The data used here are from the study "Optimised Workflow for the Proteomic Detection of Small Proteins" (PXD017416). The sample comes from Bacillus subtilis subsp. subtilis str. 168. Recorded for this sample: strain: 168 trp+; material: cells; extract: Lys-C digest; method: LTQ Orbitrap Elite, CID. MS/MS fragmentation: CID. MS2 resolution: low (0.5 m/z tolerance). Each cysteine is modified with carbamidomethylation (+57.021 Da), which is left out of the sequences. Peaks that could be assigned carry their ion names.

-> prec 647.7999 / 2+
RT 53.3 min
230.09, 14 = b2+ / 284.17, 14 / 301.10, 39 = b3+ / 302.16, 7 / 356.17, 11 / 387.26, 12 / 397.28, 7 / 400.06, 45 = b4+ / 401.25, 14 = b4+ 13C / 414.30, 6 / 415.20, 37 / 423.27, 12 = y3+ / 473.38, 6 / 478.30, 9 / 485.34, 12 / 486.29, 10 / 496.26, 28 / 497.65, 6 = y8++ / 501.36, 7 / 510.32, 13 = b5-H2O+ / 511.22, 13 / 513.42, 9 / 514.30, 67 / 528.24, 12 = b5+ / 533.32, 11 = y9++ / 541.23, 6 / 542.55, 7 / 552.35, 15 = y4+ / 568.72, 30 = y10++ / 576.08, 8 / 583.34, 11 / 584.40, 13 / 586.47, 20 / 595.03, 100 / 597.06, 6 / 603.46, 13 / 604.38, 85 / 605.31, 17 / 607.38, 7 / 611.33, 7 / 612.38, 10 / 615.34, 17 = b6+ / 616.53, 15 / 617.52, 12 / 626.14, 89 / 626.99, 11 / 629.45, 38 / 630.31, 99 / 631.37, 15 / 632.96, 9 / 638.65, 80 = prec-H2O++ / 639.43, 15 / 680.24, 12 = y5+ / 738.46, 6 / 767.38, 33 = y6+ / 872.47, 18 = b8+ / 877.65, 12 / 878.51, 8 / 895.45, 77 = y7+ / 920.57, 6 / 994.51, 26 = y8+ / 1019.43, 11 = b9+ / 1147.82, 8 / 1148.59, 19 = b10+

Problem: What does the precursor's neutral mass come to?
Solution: 1293.585 Da. Working: subtract the proton mass 1.00728 from the m/z, then multiply by 2.

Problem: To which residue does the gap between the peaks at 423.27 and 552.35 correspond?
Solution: Peak-to-peak difference 129.08; matches glutamate (E), residue mass 129.04.

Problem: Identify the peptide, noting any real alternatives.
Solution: (+43.01)-DAAVQSQEFEK 0.85

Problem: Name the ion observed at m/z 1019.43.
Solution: Peak m/z 1019.43 -> b9+: the first 9 residues (DAAVQSQEF), charge 1+.